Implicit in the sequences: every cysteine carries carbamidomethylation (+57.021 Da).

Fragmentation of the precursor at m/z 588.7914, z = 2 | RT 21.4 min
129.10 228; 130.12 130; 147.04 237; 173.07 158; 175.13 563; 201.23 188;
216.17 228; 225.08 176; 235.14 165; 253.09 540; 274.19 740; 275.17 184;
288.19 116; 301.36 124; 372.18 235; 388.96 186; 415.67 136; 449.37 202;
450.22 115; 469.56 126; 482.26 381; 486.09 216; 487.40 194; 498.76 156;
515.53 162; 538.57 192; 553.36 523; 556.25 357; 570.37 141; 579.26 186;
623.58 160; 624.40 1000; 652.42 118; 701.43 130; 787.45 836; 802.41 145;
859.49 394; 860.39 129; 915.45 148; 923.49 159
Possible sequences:
#1 SSSQYAAGHLR [near certain, 99%]
Mods: none; Formula: C49H77N17O17; Calculated monoisotopic mass: 1175.5683 Da; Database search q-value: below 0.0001; Protein's organism: Mycolicibacterium smegmatis; Order taken from the database: G8-H9, L10-R11
Annotated peaks:
129.10 228 (n/a); 130.12 130 (n/a); 147.04 237 (a2); 173.07 158 (n/a); 175.13 563 (y1 or b2); 201.23 188 (n/a);
216.17 228 (n/a); 225.08 176 (n/a); 235.14 165 (n/a); 253.09 540 (n/a); 274.19 740 (n/a); 275.17 184 (n/a);
288.19 116 (y2); 301.36 124 (n/a); 372.18 235 (b4-H2O); 388.96 186 (n/a); 415.67 136 (n/a); 449.37 202 (n/a);
450.22 115 (n/a); 469.56 126 (n/a); 482.26 381 (y4); 486.09 216 (n/a); 487.40 194 (n/a); 498.76 156 (n/a);
515.53 162 (n/a); 538.57 192 (n/a); 553.36 523 (y5); 556.25 357 (n/a); 570.37 141 (n/a); 579.26 186 (n/a);
623.58 160 (n/a); 624.40 1000 (y6); 652.42 118 (n/a); 701.43 130 (n/a); 787.45 836 (y7); 802.41 145 (n/a);
859.49 394 (n/a); 860.39 129 (n/a); 915.45 148 (y8); 923.49 159 (n/a)

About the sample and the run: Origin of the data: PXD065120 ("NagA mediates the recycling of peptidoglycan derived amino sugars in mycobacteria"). Sample: Mycolicibacterium smegmatis. Sample conditions: material: whole cells; medium: Middlebrook 7H9; time: mid-exponential phase (OD600 0.8); genotype: nagA deletion mutant. Proteins were digested with trypsin. Which instrument? Orbitrap Fusion. Fragment masses are of low resolution, good to about 0.5 m/z.